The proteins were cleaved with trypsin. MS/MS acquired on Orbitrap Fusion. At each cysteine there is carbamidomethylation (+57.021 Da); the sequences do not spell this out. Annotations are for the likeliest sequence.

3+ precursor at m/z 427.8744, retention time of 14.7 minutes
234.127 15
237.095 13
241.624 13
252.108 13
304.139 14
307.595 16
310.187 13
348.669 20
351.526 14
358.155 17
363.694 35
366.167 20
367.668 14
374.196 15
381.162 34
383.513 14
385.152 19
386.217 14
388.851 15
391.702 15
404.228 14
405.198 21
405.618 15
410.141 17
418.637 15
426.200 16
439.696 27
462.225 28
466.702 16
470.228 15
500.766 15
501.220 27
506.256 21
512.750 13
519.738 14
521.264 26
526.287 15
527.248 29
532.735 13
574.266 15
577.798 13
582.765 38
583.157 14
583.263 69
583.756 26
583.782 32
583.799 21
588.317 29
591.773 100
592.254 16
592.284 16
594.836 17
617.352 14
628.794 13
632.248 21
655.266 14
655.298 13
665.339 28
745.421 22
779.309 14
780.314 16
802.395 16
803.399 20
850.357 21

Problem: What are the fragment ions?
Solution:
y3 +AWK 404.228
y5 +NF 665.339
y6 +H 802.395
y7++ +H 470.228
y8++ +N 527.248
y9++ +E 591.773
b6++ 366.167
b7++ +F 439.696
y3-H2O 386.217
y9-H2O++ 582.765
y9-NH3++ 583.263
b8-NH3++ 466.702

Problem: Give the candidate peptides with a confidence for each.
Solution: VENHHNFAWK (0.99)

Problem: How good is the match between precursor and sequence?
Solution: That is an error of -2.9 ppm, since the calculated m/z is 427.8756.